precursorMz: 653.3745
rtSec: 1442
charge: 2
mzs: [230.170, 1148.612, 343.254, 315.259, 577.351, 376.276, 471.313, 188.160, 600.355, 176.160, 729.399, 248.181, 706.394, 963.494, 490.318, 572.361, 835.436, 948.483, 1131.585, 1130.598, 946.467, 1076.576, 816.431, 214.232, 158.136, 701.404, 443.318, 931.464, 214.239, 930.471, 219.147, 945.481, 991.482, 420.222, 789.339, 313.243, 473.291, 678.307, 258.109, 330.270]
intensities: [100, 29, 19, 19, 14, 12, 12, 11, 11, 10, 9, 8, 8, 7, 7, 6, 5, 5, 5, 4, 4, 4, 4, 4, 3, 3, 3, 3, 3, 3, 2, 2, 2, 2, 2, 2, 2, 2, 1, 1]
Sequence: (+229.16)-IQEESNK(+229.16) (0.99)
Molecular formula: C50[13C]8H98N12[15N]2O19 | Monoisotopic mass: 1304.7342 Da | Share of listed intensity explained: 71% | Cleavages seen: 6 of 6 | Observed mass: 1304.734 Da
Fragment assignments: 230.170 (tag ion) | 258.109 (QE internal) | 315.259 (a1) | 343.254 (b1) | 376.276 (y1) | 443.318 (a2) | 471.313 (b2) | 473.291 (y2-NH3) | 490.318 (y2) | 572.361 (a3) | 577.351 (y3) | 600.355 (b3) | 701.404 (a4) | 706.394 (y4) | 729.399 (b4) | 816.431 (b5) | 835.436 (y5) | 930.471 (b6) | 945.481 (y6-H2O) | 946.467 (y6-NH3) | 963.494 (y6)

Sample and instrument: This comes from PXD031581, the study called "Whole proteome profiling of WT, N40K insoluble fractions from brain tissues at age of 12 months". Organism(s): Mus musculus. Experimental condition: run type: fraction series; material: hippocampus; time: 12 months of age; extract: RIPA-insoluble fraction (8 M urea, 2% SDS); tmt mix: wild type and N40K transgenic; fraction: 32. Digestion enzyme: trypsin. Fragmentation: HCD; instrument: Q Exactive HF.